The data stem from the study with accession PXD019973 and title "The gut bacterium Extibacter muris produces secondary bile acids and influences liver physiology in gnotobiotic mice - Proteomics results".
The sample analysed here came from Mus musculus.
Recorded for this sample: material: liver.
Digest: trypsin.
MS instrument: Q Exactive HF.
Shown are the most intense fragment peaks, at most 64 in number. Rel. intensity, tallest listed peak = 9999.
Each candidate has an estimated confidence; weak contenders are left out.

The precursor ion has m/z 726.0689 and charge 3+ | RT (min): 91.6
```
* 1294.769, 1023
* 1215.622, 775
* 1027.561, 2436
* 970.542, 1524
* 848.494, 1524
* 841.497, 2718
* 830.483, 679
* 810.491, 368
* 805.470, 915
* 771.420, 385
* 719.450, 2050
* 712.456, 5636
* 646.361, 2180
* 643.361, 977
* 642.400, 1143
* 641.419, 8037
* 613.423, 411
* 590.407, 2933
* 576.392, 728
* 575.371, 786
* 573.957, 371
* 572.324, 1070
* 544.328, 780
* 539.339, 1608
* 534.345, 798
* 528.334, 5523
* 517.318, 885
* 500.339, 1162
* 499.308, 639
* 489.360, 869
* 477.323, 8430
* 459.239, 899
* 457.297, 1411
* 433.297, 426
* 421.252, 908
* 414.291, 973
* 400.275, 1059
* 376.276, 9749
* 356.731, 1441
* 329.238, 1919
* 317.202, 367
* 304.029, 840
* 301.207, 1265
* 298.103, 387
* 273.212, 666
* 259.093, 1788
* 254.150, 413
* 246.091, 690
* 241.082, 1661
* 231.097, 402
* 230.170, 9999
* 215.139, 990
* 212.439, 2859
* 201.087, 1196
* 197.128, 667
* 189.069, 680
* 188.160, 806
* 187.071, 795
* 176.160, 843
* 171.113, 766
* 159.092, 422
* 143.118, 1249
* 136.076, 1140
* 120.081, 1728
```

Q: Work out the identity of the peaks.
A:
ion	m/z
y1 +K[TMT6plex]	376.276
y2 +T	477.323
y3 +I	590.407
y4 +E	719.450
y5 +E	848.494
b1 +[TMT6plex]-V	329.238
b2 +A	400.275
b3 +G	457.297
b4 +A	528.334
b5 +L	641.419
b6 +A	712.456
b7 +E	841.497
b8 +E	970.542
b9 +G	1027.561
b11 +MG	1215.622
y5-H2O	830.483
a4	500.339
a5	613.423
int(GL-CO)	143.118
int(GL)	171.113
int(EG)	187.071
int(GM)	189.069
int(IT-H2O)	197.128
int(AE)	201.087
int(IT)	215.139
int(EE-CO)	231.097
int(EE-H2O)	241.082
int(GMG)	246.091
int(EE)	259.093
intact tag	230.170

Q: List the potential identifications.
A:
* [TMT6plex]-VAGALAEEGMGLEEITK[TMT6plex], near certain

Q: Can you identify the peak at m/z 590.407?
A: The peak at m/z 590.407 is the ion y3, which here means the last 3 residues (ITK), charge 1+.

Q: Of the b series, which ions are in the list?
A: b1, b2, b3, b4, b5, b6, b7, b8, b9 and b11.